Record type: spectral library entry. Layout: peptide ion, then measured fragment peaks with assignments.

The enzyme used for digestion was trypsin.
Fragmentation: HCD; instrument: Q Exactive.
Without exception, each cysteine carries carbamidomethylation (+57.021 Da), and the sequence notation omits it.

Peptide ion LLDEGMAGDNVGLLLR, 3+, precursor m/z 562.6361
120.081 / 7
129.066 / 1 (int. AG)
129.102 / 6
130.050 / 4
130.086 / 3
136.075 / 3
141.066 / 4
143.118 / 4 (int. GL-CO)
147.113 / 3
148.061 / 13
157.134 / 6
158.093 / 3 (y1-NH3)
159.076 / 3 (int. EG-CO)
159.092 / 4
171.113 / 2 (int. GL)
173.056 / 2 (int. GD)
173.129 / 40
175.119 / 12 (y1)
183.149 / 9
185.128 / 5
186.087 / 3
186.124 / 2
187.071 / 5 (int. EG)
199.181 / 18 (a2)
201.124 / 17 (int. LD-CO)
203.139 / 1
211.144 / 6
216.098 / 4
217.082 / 1 (int. DE-CO)
219.098 / 6
227.176 / 7 (b2)
229.119 / 5 (int. LD)
230.077 / 3 (int. DN)
244.093 / 3 (int. AGD)
245.076 / 4 (int. DE)
261.158 / 2
271.177 / 3 (y2-NH3)
282.180 / 2
284.197 / 4 (int. GLL)
287.098 / 4 (int. GDN)
288.202 / 7 (y2)
295.149 / 4
302.098 / 8 (int. DEG)
312.178 / 3
323.146 / 2
326.171 / 14
342.203 / 5 (b3)
351.684 / 3
353.124 / 2
358.136 / 4 (int. AGDN)
358.212 / 5
401.288 / 20 (y3)
409.226 / 1
412.181 / 1
415.183 / 1 (int. LDEG)
416.182 / 1
433.142 / 1 (int. DEGM)
451.171 / 3
504.181 / 1
505.282 / 3
514.370 / 11 (y4)
521.178 / 1
528.307 / 5
538.204 / 5
546.214 / 1
551.292 / 1
553.213 / 1
555.229 / 6
566.289 / 3
570.242 / 3
571.300 / 1 (y11-NH3 2+)
571.392 / 100 (y5)
583.305 / 4
598.236 / 6
617.260 / 1
619.325 / 1
621.647 / 12
631.312 / 2 (a6)
659.309 / 6 (b6)
670.457 / 9 (y6)
679.380 / 2
700.372 / 2
702.369 / 5
703.350 / 4
720.371 / 1
730.344 / 4 (b7)
767.476 / 1 (y7-NH3)
784.498 / 4 (y7)
805.438 / 2
805.941 / 3
825.929 / 1
883.449 / 5
902.393 / 5 (b9)
931.971 / 8
939.536 / 3 (y9-NH3)
956.555 / 4 (y9)
998.422 / 1 (b10-H2O)
1010.562 / 2 (y10-NH3)
1016.442 / 5 (b10)
1027.588 / 4 (y10)
Certainty: confident